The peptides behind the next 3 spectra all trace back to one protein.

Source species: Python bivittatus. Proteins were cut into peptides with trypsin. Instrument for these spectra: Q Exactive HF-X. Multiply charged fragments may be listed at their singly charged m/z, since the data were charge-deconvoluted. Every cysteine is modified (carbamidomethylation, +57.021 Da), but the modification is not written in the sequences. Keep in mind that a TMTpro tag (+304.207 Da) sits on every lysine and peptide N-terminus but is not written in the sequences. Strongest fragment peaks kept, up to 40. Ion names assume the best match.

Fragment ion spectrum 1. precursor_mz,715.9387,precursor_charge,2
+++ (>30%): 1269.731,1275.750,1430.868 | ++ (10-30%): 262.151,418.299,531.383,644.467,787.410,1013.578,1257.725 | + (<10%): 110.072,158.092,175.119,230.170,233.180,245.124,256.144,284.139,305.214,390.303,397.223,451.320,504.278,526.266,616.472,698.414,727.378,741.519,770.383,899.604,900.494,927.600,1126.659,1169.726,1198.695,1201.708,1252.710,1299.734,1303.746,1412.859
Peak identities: y1-NH3 158.092, y1 175.119, y2-NH3 245.124, y2 262.151, intact tag 305.214, a1 390.303, int. LPW 397.223, b1 418.299, y4 504.278, int. PWLE 526.266, b2 531.383, a3 616.472, b3 644.467, b4 741.519, y6-NH3 770.383, y6 787.410, a5 899.604, y7 900.494, b5 927.600, y8 1013.578, b7 1169.726, prec 1430.868
Leading candidate: LLLPWLESR (prob. 0.99)

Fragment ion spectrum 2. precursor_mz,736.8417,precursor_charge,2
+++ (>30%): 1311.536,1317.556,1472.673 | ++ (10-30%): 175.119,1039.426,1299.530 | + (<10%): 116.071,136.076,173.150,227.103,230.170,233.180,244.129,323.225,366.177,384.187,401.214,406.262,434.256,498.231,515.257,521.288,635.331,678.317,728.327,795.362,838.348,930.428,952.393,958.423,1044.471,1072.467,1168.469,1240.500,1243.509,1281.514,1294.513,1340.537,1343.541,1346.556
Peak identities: immonium Y 136.076, y1 175.119, y3-NH3 384.187, y3 401.214, a1 406.262, b1 434.256, y4-NH3 498.231, y4 515.257, b2 521.288, b3 635.331, y5 678.317, prec-NH3(2+) 728.327, b4 795.362, y6 838.348, a5 930.428, y7 952.393, b5 958.423, y8 1039.426, a6 1044.471, b6 1072.467, prec 1472.673
Leading candidate: ESNCYNPER (prob. 0.99)

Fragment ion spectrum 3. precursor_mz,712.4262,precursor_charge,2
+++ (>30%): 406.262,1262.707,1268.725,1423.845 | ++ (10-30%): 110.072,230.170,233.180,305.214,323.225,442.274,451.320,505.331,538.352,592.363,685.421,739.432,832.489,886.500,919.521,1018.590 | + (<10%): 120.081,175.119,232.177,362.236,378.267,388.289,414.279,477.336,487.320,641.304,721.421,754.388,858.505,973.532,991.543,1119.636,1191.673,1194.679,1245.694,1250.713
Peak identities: immonium F 120.081, intact tag 305.214, a1 378.267, b1 406.262, y1 451.320, a2 477.336, b2-H2O 487.320, b2 505.331, y2 538.352, b3 592.363, y3 685.421, b4-H2O 721.421, b4 739.432, y4 832.489, a5 858.505, b5 886.500, y5 919.521, b6 973.532, y6 1018.590, prec 1423.845
Leading candidate: TVSFFSK (prob. 0.99)

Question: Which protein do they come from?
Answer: Clathrin heavy chain 2 (CLTCL1, A0A9F5IUM6).

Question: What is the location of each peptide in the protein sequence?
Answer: ESNCYNPER (156-164), LLLPWLESR (263-271), TVSFFSK (841-847).

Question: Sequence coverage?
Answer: The covered part amounts to 25 of 1086 residues (2%).